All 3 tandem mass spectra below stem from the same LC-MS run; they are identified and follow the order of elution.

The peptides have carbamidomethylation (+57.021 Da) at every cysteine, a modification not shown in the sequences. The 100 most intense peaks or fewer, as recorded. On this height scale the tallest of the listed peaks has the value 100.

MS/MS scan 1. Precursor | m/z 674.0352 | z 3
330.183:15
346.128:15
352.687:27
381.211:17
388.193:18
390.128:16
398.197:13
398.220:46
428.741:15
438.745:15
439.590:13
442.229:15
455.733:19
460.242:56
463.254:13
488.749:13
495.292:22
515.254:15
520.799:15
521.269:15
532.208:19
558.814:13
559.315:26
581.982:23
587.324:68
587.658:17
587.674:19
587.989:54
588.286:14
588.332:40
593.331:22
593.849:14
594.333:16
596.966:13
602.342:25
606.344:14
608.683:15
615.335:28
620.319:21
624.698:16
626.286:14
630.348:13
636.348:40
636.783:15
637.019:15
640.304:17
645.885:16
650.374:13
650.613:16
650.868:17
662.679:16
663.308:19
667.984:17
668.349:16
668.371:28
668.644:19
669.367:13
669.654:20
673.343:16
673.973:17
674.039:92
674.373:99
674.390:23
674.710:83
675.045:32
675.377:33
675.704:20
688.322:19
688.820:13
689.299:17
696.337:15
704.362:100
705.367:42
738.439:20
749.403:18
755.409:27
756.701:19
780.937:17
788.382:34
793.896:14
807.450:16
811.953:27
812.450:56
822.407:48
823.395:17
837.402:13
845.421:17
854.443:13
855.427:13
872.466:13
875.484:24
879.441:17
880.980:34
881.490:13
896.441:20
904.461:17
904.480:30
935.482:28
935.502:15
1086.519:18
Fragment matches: {"460.24": "y4+", "704.36": "y6+", "352.69": "y6++", "904.48": "y8+", "755.41": "y13++", "811.95": "y14++", "587.32": "y15+++", "636.35": "y16+++", "398.22": "b3+", "738.44": "b6+", "875.48": "b7+", "558.81": "b9++", "602.34": "b10++", "780.94": "b13++", "442.23": "y4-H2O+", "593.33": "b10-H2O++", "650.37": "b11-NH3++", "668.37": "prec-NH3+++", "674.04": "prec+++", "587.66": "y15+++ isotope", "674.37": "prec+++ isotope", "674.71": "prec+++ 2nd isotope", "675.05": "prec+++ 3rd isotope", "705.37": "y6+ isotope"}
Proposed peptides:
- LFHIINHIQSIPFPESK	near certain
PTMs: none
Mass error: -5.1 ppm

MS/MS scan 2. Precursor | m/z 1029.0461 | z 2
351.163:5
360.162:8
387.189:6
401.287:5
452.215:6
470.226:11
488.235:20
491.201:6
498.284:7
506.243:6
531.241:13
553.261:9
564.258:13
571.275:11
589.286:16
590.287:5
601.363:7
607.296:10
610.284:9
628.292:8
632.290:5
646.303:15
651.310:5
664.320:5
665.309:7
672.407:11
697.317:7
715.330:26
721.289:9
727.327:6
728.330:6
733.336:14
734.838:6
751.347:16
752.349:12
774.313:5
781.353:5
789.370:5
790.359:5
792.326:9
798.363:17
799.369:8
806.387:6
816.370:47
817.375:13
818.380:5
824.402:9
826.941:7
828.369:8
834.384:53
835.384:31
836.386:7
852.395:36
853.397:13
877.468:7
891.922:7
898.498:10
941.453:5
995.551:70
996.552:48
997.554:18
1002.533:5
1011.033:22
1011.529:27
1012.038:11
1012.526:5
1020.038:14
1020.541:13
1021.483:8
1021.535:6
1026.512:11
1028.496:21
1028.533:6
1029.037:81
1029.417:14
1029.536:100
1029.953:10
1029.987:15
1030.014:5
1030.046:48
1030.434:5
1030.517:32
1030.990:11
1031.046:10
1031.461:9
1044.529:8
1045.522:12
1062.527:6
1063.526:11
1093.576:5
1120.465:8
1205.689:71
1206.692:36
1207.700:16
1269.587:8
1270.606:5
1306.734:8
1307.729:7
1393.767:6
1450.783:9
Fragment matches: {"401.29": "y3+", "601.36": "y5+", "672.41": "y6+", "898.50": "y8+", "995.55": "y9+", "1205.69": "y11+", "1306.73": "y12+", "1393.77": "y13+", "1450.78": "y14+", "826.94": "y16++", "877.47": "y17++", "506.24": "b5+", "607.30": "b6+", "664.32": "b7+", "751.35": "b8+", "852.40": "b9+", "1062.53": "b11+", "387.19": "b4-H2O+", "488.24": "b5-H2O+", "589.29": "b6-H2O+", "646.30": "b7-H2O+", "733.34": "b8-H2O+", "834.38": "b9-H2O+", "1044.53": "b11-H2O+", "824.40": "a9+", "1020.04": "prec-H2O++", "1029.04": "prec++", "590.29": "b6-H2O+ isotope", "752.35": "b8+ isotope", "835.38": "b9-H2O+ isotope", "836.39": "b9-H2O+ 2nd isotope", "853.40": "b9+ isotope", "996.55": "y9+ isotope", "997.55": "y9+ 2nd isotope", "1020.54": "prec-H2O++ isotope", "1029.54": "prec++ isotope", "1206.69": "y11+ isotope", "1207.70": "y11+ 2nd isotope", "1307.73": "y12+ isotope"}
Proposed peptides:
- TTTTTTGSTPLPPEAAELLR	near certain
PTMs: none
Mass error: +4.3 ppm

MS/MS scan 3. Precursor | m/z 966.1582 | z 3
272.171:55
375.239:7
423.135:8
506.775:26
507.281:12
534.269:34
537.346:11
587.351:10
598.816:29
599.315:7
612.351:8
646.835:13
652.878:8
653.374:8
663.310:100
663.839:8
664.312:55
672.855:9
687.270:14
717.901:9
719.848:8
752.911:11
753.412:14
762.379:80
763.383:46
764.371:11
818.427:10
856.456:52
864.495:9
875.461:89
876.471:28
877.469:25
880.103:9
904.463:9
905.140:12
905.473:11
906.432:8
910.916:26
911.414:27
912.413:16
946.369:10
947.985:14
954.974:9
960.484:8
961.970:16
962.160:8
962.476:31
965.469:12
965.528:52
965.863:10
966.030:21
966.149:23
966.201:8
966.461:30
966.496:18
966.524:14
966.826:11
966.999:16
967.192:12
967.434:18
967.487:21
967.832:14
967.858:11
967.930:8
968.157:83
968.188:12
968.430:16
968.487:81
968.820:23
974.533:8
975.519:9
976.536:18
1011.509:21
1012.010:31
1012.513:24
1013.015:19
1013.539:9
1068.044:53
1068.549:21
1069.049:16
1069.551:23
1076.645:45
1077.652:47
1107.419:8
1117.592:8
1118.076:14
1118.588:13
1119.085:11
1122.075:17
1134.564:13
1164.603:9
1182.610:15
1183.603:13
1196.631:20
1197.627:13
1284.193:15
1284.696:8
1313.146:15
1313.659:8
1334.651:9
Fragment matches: {"272.17": "y2+", "534.27": "y4+", "663.31": "y5+", "762.38": "y6+", "875.46": "y7+", "974.53": "y8+", "1134.56": "y9+", "752.91": "b14++", "961.97": "b17++", "1011.51": "b18++", "1068.04": "b19++", "1117.59": "b20++", "1313.15": "b23++", "960.48": "prec-NH3+++", "664.31": "y5+ isotope", "753.41": "b14++ isotope", "763.38": "y6+ isotope", "876.47": "y7+ isotope", "877.47": "y7+ 2nd isotope", "962.48": "b17++ isotope", "1012.01": "b18++ isotope", "1012.51": "b18++ 2nd isotope", "1013.02": "b18++ 3rd isotope", "1068.55": "b19++ isotope", "1069.05": "b19++ 2nd isotope", "1069.55": "b19++ 3rd isotope", "1313.66": "b23++ isotope"}
Proposed peptides:
- LLPARAPVQIPM[+15.9949]NSEECVLVEFDPR	very likely
PTMs: oxidation on M12
Mass error: -3.3 ppm

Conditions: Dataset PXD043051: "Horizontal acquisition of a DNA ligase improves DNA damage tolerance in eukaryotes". This sample is of Adineta vaga origin. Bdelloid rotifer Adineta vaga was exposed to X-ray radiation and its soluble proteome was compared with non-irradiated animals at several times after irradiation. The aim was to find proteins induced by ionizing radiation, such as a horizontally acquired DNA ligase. The sample: material: whole animal soluble protein extract. The enzyme used for digestion was trypsin. Instrument for these spectra: timsTOF Pro.